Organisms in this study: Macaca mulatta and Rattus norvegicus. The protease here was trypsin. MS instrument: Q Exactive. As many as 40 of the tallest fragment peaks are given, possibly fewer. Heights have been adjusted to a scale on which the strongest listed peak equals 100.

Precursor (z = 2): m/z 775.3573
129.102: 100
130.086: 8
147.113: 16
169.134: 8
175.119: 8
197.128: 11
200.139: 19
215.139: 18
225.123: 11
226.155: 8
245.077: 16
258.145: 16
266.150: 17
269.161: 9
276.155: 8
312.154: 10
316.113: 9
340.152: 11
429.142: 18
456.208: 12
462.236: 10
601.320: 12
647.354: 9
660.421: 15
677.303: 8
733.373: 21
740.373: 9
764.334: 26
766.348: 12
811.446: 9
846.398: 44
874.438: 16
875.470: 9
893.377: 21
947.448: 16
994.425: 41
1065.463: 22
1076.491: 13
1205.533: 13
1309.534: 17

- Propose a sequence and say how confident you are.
  1. ESKEETPGTEWEK (0.99)

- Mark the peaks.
  * 147.113 = y1
* 276.155 = y2
* 462.236 = y3
* 846.398 = y7
* 947.448 = y8
* 1076.491 = y9
* 1205.533 = y10
* 129.102 = y1-H2O
* 130.086 = y1-NH3
* 258.145 = y2-H2O
* 456.208 = b4-H2O
* 766.348 = precursor-H2O^2
Likely interfering peptide: ELDEATESNEAMGR [z=2] - y1 175.119, y6 677.303, y7 764.334, y8 893.377, y9 994.425, y10 1065.463, y12 1309.534